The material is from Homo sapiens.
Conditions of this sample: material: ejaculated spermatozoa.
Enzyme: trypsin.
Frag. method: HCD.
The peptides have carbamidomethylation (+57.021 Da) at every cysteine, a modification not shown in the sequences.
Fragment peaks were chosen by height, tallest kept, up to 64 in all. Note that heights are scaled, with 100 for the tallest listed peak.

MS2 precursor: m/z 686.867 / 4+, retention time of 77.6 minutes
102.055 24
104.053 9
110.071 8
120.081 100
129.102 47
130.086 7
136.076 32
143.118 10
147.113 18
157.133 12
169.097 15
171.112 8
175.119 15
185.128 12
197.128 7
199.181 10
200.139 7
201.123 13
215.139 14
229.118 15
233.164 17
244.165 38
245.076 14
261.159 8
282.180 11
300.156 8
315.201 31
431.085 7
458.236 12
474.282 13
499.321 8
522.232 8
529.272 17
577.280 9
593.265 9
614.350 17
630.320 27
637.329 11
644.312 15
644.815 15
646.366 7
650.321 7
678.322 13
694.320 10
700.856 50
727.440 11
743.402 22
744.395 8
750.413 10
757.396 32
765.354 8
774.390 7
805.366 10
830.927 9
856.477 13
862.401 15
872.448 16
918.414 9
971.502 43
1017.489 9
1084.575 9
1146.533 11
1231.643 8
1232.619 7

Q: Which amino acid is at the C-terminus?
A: Lysine, i.e. K.

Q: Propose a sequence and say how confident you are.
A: KAFEEAEKN[Deamidated]APAIIFIDELDAIAPK
Reliability: firm

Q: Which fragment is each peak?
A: immonium E at 102.055, immonium F at 120.081, y1-H2O at 129.102, y1-NH3 at 130.086, y1 at 147.113, AI-CO internal at 157.133, AP internal at 169.097, AI internal at 185.128, b2 at 200.139, ID-CO internal at 201.123, ID internal at 229.118, IF-CO internal at 233.164, y2 at 244.165, DE internal at 245.076, IF internal at 261.159, PAI internal at 282.180, LDA internal at 300.156, y3 at 315.201, b4-H2O at 458.236, y5 at 499.321, y6 at 614.350, b17^3 at 630.320, b12^2 at 644.312, b12^2 13C at 644.815, b13^2 at 700.856, y7 at 727.440, b14^2 at 757.396, b7 at 805.366, b15^2 at 830.927, y8 at 856.477, y9 at 971.502, y10 at 1084.575, y11 at 1231.643

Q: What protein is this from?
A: Transitional endoplasmic reticulum ATPase (VCP, P55072), residues 288 to 312.

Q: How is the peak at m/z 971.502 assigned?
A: m/z 971.502, ion y9, the last 9 residues (DELDAIAPK), charge 1+.

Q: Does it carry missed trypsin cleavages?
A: 2, on the C-terminal side of K1 and K8.